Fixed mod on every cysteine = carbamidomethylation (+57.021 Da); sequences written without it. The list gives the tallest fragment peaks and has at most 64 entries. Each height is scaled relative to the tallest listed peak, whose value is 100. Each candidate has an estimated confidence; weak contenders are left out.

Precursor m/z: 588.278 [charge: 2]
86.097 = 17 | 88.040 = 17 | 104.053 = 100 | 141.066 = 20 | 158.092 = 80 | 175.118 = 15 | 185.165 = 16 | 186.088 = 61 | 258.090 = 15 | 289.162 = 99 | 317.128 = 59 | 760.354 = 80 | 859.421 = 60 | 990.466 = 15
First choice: NAMVNELDNR, confident
Mods: none
Calculated mass: 1174.5401 Da
Share of listed intensity explained: 92%
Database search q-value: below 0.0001
Measured neutral mass: 1174.541 Da
Peaks accounted for: 86.10 imm. L/I, 88.04 imm. D, 104.05 imm. M, 158.09 a2, 175.12 y1, 186.09 b2, 289.16 y2, 317.13 b3, 760.35 y6, 859.42 y7, 990.47 y8

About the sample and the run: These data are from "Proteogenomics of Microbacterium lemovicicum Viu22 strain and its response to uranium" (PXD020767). The biological source of the sample is Microbacterium sp. LEw-1055. Sample conditions: strain: Viu22. For digestion, trypsin was used. Instrument: Q Exactive HF.